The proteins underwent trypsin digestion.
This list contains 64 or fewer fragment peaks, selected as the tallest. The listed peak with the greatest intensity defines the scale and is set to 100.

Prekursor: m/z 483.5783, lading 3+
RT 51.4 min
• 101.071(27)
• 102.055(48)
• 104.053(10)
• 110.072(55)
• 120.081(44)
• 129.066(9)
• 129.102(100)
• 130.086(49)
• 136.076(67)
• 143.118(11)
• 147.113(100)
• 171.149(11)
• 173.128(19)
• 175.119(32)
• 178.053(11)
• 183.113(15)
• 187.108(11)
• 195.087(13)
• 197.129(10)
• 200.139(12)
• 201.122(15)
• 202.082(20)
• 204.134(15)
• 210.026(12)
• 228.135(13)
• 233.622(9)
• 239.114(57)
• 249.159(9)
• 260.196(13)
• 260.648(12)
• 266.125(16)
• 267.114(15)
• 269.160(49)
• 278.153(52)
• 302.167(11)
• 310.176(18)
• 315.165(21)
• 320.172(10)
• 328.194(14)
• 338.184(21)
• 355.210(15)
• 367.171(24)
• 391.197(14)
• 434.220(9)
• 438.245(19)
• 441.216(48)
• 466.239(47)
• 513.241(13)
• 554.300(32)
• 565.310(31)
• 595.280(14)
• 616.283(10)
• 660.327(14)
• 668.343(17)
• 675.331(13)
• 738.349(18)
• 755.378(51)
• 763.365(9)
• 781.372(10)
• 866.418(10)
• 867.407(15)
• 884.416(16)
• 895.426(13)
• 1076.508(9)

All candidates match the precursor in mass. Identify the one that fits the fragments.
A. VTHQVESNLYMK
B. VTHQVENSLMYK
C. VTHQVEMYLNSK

(A)
Matched ions (b and y): 16 for A, 13 for B and 9 for C.

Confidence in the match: secure, 99%
Assignments: 147.11 (y1), 278.15 (y2), 441.22 (y3), 554.30 (y4), 668.34 (y5), 755.38 (y6), 884.42 (y7), 675.33 (y11^2+), 201.12 (b2), 338.18 (b3), 466.24 (b4), 233.62 (b4^2+), 565.31 (b5), 781.37 (b7), 391.20 (b7^2+), 895.43 (b8), 129.10 (y1-18), 130.09 (y1-17), 738.35 (y6-17), 866.42 (y7-18), 616.28 (y10-17^2+), 183.11 (b2-18), 320.17 (b3-18), 763.37 (b7-18), 173.13 (a2), 438.25 (a4), 200.14 (int. QV-28), 202.08 (int. SN), 228.14 (int. QV), 239.11 (int. TH), 266.13 (int. HQ), 315.17 (int. SNL), 367.17 (int. THQ), 101.07 (immonium Q), 102.06 (immonium E), 104.05 (immonium M), 110.07 (immonium H), 136.08 (immonium Y)